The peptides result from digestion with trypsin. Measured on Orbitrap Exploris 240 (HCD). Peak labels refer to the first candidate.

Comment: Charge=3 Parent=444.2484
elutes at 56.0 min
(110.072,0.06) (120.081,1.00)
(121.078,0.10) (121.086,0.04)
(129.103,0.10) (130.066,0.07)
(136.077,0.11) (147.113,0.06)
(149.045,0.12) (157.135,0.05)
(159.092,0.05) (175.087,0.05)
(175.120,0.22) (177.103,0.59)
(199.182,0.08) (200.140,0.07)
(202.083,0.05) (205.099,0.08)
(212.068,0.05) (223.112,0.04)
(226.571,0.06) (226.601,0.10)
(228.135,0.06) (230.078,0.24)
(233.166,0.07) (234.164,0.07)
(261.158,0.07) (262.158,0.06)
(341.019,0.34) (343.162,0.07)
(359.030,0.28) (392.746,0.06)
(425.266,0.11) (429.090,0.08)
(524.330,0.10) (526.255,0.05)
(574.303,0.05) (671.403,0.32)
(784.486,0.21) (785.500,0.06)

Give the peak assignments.
175.12 is y(1) +R | 425.27 is y(3) +HI | 524.33 is y(4) +V | 671.40 is y(5) +F | 784.49 is y(6) +I | 392.75 is y(6)++ | 205.10 is b(2) +GF | 177.10 is a(2) | 200.14 is int NI-CO | 202.08 is int DN-CO | 228.14 is int NI | 230.08 is int DN | 233.17 is int IF-CO | 261.16 is int IF | 343.16 is int DNI | 110.07 is imm H | 120.08 is imm F | 121.09 is imm F M+1

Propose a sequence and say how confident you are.
GFDNIIFVHIR 0.99

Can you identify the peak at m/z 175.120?
It is y(1) at m/z 175.120: the last residue (R), charge 1+.

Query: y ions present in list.
y1, y3, y4, y5 and y6.